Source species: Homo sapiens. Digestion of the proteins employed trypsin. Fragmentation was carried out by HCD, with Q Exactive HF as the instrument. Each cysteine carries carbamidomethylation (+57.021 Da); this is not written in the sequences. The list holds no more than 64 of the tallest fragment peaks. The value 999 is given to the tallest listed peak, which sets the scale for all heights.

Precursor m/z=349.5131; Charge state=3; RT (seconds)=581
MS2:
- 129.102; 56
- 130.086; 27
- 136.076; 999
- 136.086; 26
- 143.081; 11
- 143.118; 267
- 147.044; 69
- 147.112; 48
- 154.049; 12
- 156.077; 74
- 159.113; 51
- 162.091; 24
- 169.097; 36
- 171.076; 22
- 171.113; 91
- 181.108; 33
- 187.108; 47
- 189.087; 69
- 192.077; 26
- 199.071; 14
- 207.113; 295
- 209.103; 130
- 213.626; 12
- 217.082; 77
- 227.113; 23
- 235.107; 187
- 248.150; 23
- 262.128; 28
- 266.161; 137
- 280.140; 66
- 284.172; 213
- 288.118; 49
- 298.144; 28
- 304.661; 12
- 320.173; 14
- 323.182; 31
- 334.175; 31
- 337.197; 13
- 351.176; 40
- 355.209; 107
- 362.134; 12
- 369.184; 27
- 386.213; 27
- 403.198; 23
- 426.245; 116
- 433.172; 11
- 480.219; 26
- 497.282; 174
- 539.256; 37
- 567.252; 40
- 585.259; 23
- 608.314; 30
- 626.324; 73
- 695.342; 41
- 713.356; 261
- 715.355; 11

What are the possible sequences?
YAVSEAAAHK
Estimated probability: 99%

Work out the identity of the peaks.
129.10 y1-H2O | 130.09 y1-NH3 | 136.08 immonium Y | 143.08 AA internal | 143.12 AV-CO internal | 147.11 y1 | 159.11 VS-CO internal | 169.10 VS-H2O internal | 171.11 AV internal | 181.11 AH-CO internal | 187.11 VS internal | 189.09 SE-CO internal | 199.07 SE-H2O internal | 207.11 a2 | 209.10 AH internal | 213.63 y4^2 | 217.08 SE internal | 235.11 b2 | 266.16 y2-H2O | 280.14 AAH internal | 284.17 y2 | 288.12 SEA internal | 304.66 y6-H2O^2 | 334.18 b3 | 337.20 y3-H2O | 351.18 AAAH internal | 355.21 y3 | 403.20 b4-H2O | 426.25 y4 | 497.28 y5 | 608.31 y6-H2O | 626.32 y6 | 695.34 y7-H2O | 713.36 y7

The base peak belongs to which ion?
m/z 136.076, ion immonium Y, the immonium ion of tyrosine.

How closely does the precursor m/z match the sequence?
The theoretical value, m/z 349.5137, yields a relative error of -1.7 ppm.